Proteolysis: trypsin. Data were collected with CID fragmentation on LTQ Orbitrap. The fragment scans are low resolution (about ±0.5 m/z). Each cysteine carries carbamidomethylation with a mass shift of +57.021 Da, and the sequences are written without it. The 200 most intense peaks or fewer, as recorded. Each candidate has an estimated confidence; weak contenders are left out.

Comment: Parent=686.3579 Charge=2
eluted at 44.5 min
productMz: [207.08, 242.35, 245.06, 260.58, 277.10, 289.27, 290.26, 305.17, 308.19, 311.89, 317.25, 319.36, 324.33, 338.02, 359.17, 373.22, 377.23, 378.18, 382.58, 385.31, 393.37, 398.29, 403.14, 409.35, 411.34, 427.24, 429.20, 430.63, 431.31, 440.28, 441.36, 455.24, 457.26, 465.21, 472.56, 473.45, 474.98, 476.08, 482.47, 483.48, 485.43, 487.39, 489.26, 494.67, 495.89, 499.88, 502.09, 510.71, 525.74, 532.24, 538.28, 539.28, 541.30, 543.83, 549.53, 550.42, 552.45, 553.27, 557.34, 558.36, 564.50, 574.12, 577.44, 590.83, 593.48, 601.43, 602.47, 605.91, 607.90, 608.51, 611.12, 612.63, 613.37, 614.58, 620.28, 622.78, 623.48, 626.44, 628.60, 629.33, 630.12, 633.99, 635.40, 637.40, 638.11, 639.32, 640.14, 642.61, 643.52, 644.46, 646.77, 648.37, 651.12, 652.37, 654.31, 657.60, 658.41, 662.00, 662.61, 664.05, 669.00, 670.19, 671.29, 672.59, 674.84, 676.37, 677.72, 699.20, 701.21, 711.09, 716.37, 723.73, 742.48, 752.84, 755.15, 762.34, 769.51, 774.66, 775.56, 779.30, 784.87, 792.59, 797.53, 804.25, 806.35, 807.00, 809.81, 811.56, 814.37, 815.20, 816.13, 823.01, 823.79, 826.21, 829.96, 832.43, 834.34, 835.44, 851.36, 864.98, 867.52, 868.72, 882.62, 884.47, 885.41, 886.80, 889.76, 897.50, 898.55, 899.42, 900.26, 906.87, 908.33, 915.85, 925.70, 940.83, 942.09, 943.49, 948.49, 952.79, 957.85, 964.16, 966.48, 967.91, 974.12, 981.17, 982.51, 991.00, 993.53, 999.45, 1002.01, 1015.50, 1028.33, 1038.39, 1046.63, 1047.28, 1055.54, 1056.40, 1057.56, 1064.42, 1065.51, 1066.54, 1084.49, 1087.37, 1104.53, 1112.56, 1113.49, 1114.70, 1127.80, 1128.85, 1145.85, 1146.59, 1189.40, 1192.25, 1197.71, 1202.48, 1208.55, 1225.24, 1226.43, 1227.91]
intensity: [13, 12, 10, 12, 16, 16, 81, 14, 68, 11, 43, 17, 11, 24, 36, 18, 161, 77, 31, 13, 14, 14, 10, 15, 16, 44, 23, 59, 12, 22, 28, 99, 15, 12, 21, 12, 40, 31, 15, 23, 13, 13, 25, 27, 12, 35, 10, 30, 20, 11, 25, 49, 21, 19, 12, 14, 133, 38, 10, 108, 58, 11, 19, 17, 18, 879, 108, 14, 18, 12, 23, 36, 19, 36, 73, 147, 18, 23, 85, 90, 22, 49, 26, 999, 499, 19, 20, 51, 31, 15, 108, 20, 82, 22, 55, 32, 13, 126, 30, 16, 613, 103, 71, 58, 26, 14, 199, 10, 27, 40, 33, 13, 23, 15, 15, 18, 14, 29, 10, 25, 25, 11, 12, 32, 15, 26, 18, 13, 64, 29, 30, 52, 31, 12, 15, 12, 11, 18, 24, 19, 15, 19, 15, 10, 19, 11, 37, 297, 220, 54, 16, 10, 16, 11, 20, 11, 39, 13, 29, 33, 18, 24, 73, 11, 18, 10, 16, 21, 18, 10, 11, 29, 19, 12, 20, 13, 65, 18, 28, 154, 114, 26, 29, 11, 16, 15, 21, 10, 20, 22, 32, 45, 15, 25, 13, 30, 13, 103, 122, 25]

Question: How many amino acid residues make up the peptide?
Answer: Residue count: 12.

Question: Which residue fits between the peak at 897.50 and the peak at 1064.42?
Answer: Gap 166.92: serine (S) with phosphorylation, residue mass 167.00.

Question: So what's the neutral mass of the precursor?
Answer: Neutral mass = 2 × (m/z − 1.00728) = 1370.701 Da.

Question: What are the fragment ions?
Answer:
317.25  y3 +GLK
558.36  y5 +QL
897.50  y8 +PEI
1064.42  y9 +S[Phospho]
601.43  y10^2+ +H
308.19  b3 +GIH
474.98  b4 +S[Phospho]
701.21  b6 +PE
814.37  b7 +I
1055.54  b9 +QL
541.30  y5-NH3
966.48  y9-H3PO4
552.45  y10-H3PO4^2+
290.26  b3-H2O
377.23  b4-H3PO4
716.37  b7-H3PO4
637.40  precursor-H3PO4^2+
815.20  b7 13C
898.55  y8 13C
1056.40  b9 13C
1065.51  y9 13C

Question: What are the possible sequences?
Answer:
1. GIHS[Phospho]PEIQLGLK (almost certain, 99%)

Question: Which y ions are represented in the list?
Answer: y3, y5, y8, y9 and y10.

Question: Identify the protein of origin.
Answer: Ankyrin repeat domain-containing protein 31 (Ankrd31, A0A140LI88), residues 60 to 71.

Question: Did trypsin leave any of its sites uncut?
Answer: The peptide contains none.

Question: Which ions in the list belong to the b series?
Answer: b3, b4, b6, b7 and b9.